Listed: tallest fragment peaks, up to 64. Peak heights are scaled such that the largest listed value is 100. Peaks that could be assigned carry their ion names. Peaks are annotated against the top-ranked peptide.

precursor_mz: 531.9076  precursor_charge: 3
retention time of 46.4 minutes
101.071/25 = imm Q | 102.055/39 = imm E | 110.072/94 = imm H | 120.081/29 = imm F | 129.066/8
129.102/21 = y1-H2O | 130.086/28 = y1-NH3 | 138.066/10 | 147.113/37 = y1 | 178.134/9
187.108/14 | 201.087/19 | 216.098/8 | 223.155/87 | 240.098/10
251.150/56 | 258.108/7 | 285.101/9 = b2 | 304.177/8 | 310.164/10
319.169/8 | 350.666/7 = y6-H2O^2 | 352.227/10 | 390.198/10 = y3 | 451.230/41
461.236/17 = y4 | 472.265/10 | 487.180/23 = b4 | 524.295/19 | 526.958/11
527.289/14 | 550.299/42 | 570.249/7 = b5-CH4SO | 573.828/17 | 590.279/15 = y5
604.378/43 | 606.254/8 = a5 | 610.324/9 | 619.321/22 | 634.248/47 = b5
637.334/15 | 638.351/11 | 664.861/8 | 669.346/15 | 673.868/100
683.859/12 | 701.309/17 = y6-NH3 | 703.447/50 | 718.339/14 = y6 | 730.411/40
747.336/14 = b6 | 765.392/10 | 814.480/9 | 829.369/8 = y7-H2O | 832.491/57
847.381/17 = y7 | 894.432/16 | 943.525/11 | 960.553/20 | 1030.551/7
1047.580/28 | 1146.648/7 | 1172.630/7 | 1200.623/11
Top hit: HM[Oxidation]MAFIEQEANEK, probability 90%; HMM[Oxidation]AFIEQEANEK, probability 10%
The peaks do not settle the modification site.
PTMs: oxidation on M2; Monoisotopic mass: 1592.6963 Da; Precursor mass error: +2.9 ppm; Cleavages seen: 9 of 12; Observed mass: 1592.701 Da; Residues whose order the peaks leave open: H1-M2, M3-A4, N11-E12

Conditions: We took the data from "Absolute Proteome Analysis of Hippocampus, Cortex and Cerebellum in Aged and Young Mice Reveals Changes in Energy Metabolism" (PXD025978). Sample species: Mus musculus. Recorded for this sample: strain: C57BL/10J; extract: SDS lysate, MED FASP LysC and trypsin digest. The digest was prepared with trypsin. Fragment spectra were generated by HCD and measured on Q Exactive HF.